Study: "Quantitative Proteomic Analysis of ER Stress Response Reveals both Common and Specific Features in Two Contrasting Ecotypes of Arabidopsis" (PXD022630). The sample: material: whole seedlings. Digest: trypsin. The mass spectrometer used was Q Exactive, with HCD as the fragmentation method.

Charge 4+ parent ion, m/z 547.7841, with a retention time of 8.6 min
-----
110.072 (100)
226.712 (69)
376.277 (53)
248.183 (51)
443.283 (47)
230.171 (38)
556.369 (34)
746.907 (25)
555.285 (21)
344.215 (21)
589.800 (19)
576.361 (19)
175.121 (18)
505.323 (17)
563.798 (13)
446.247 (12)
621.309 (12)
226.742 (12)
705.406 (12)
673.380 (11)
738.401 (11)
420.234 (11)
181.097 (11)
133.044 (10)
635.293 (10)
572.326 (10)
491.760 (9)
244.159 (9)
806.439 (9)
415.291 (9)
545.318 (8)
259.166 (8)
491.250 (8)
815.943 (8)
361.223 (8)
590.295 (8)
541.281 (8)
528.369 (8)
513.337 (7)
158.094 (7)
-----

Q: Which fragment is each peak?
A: 110.072 is imm(H); 376.277 is y1; 230.171 is tag ion; 555.285 is b8++; 576.361 is y3; 505.323 is y2; 446.247 is b2; 705.406 is y4; 673.380 is b4; 133.044 is imm(C(cam)); 635.293 is b9++; 491.760 is b7++ isotope; 244.159 is y2-H2O++; 806.439 is y5; 545.318 is b3; 491.250 is b7++

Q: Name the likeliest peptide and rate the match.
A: {"(+229.16)-DTVQGHNQC(+57.02)ITEAEK(+229.16)": 0.90}

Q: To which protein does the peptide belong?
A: U1-type domain-containing protein (Q8LFS1), residues 42 to 56; it is shared, with other genes numbering 2.

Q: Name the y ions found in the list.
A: y1, y2, y3, y4 and y5.

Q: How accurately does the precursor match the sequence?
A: A theoretical m/z of 547.7822 puts the error at +3.5 ppm.

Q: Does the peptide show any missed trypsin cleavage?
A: None were missed.